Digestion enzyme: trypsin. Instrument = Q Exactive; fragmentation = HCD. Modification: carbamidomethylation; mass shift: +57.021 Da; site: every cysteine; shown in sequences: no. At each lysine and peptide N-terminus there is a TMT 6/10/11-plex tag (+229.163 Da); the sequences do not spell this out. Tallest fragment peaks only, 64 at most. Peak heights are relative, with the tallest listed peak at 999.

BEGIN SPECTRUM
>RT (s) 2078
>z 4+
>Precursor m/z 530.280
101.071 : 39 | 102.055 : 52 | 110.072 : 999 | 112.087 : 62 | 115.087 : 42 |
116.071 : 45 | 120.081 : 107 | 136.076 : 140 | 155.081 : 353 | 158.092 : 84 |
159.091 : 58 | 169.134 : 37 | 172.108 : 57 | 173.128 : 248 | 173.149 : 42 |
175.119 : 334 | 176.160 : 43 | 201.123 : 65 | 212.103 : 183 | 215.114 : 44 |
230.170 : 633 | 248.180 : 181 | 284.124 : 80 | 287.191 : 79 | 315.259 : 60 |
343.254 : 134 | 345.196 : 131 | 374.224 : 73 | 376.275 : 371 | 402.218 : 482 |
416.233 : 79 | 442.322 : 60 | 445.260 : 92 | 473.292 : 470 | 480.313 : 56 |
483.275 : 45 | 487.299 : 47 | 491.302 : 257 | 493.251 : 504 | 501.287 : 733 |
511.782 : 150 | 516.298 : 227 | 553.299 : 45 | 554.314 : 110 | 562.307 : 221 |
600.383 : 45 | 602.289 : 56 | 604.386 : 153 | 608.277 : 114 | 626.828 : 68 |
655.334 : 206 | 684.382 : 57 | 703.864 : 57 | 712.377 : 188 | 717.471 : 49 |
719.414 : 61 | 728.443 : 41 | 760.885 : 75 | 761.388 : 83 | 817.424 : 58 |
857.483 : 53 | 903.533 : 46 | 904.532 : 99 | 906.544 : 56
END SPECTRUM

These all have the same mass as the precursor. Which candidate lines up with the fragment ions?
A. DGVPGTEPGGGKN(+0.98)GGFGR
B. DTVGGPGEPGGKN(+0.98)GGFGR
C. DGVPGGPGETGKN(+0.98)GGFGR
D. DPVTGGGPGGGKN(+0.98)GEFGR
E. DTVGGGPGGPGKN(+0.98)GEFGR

DGVPGGPGETGKN(+0.98)GGFGR, listed as C. Tally of matched b and y ions: 9 for A, 6 for B, 14 for C, 2 for D and 2 for E.

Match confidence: 99%
Ions assigned: [(501.287, "b3"), (230.170, "whole tag"), (493.251, "y5"), (402.218, "b2"), (473.292, "a3"), (155.081, "int(PG)"), (175.119, "y1"), (562.307, "y9²⁺"), (655.334, "y11²⁺"), (712.377, "b6"), (212.103, "int(PGG)"), (511.782, "y8²⁺"), (345.196, "b1"), (608.277, "y6"), (120.081, "imm. F"), (158.092, "y1-NH3"), (761.388, "y14²⁺ iso1"), (284.124, "int(PGE)"), (760.885, "y14²⁺"), (374.224, "a2"), (626.828, "y10²⁺"), (112.087, "imm. R-NH3"), (684.382, "a6"), (703.864, "y12²⁺"), (102.055, "imm. E"), (483.275, "y7²⁺"), (553.299, "y9-H2O²⁺"), (215.114, "y2-NH3")]